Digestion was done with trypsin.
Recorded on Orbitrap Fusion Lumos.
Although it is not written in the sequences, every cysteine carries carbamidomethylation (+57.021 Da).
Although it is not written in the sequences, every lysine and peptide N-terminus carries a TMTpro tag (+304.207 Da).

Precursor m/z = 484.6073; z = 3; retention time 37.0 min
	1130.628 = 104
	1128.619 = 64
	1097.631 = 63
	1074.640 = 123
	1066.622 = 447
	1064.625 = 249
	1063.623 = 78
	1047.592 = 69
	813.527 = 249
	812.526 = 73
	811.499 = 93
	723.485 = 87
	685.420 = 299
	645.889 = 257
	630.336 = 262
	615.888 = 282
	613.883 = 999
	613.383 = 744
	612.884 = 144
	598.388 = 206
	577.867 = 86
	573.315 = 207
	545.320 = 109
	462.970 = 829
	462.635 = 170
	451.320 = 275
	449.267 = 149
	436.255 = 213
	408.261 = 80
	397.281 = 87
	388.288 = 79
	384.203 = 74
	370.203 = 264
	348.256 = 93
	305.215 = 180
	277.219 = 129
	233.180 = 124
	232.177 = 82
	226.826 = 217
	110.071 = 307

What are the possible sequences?
#1 MHGHSFK	confident, 99%

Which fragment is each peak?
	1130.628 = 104 none
	1128.619 = 64 none
	1097.631 = 63 none
	1074.640 = 123 none
	1066.622 = 447 none
	1064.625 = 249 none
	1063.623 = 78 none
	1047.592 = 69 none
	813.527 = 249 none
	812.526 = 73 none
	811.499 = 93 none
	723.485 = 87 none
	685.420 = 299 y3
	645.889 = 257 none
	630.336 = 262 b3
	615.888 = 282 none
	613.883 = 999 none
	613.383 = 744 none
	612.884 = 144 none
	598.388 = 206 y2
	577.867 = 86 none
	573.315 = 207 b2
	545.320 = 109 a2
	462.970 = 829 none
	462.635 = 170 none
	451.320 = 275 y1
	449.267 = 149 none
	436.255 = 213 b1
	408.261 = 80 a1
	397.281 = 87 none
	388.288 = 79 none
	384.203 = 74 b4 2+
	370.203 = 264 none
	348.256 = 93 none
	305.215 = 180 whole tag
	277.219 = 129 none
	233.180 = 124 none
	232.177 = 82 none
	226.826 = 217 none
	110.071 = 307 imm. H

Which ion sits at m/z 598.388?
The peak at m/z 598.388 is the ion y2, which here means the last 2 residues (FK), charge 1+.